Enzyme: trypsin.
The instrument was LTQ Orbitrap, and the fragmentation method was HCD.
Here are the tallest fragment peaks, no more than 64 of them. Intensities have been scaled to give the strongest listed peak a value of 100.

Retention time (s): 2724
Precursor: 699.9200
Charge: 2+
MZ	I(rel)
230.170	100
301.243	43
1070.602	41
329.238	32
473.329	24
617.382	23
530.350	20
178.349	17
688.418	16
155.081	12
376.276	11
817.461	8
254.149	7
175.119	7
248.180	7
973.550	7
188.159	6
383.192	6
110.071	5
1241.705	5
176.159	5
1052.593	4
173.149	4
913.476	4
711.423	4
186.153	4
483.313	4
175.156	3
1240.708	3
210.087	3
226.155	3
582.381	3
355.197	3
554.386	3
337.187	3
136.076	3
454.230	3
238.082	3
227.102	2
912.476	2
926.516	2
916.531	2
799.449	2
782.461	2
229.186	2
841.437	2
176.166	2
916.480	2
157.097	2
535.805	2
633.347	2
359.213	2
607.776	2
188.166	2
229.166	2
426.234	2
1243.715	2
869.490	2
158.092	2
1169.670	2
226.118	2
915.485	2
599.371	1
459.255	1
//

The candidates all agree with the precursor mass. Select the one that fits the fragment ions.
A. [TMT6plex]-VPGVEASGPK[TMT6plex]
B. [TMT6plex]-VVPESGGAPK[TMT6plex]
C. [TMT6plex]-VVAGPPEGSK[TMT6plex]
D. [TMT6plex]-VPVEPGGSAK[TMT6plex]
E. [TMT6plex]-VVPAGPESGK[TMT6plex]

A, that is, [TMT6plex]-VPGVEASGPK[TMT6plex]. Counting the matched b and y ions gives 17 for A, 6 for B, 4 for C, 5 for D and 4 for E.

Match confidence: 99%
Ion assignments:
mz,ion
376.276,y1
473.329,y2
530.350,y3
617.382,y4
688.418,y5
817.461,y6
916.531,y7
973.550,y8
1070.602,y9
535.805,y9(2+)
329.238,b1
483.313,b3
582.381,b4
711.423,b5
782.461,b6
869.490,b7
926.516,b8
599.371,y4-H2O
799.449,y6-H2O
1052.593,y9-H2O
301.243,a1
554.386,a4
155.081,int(PG)
157.097,int(GV)
254.149,int(PGV)
383.192,int(PGVE)
454.230,int(PGVEA)
230.170,cleaved tag